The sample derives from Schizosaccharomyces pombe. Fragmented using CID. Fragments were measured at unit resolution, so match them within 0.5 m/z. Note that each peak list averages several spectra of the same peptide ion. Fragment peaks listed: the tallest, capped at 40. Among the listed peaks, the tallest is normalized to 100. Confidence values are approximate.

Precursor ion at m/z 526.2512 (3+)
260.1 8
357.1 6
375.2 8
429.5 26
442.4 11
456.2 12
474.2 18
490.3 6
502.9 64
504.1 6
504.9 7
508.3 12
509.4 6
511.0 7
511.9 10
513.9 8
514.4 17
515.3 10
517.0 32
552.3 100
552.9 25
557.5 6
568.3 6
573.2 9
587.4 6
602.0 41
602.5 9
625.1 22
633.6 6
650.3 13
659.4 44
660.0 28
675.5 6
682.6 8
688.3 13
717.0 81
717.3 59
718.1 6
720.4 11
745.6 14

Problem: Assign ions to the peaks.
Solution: y9^2 at 552.3; y12^2 at 717.0; y8^2 at 502.9; y11^2 at 659.4; y10^2 at 602.0; y7^2 or b8^2 at 429.5; b5 at 474.2; y13^2 at 745.6; b5-18 at 456.2; y6 or b7 at 720.4; y4 at 442.4; b6 at 573.2; b4 at 375.2; b3 at 260.1; b9^2 at 511.0; b4-18 at 357.1; y5 at 557.5; b10^2 at 568.3

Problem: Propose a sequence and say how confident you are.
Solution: SGDDVVFHYDVAPR (99%)

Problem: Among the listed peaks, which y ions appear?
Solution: y4, y5, y8, y9, y10, y11, y12 and y13.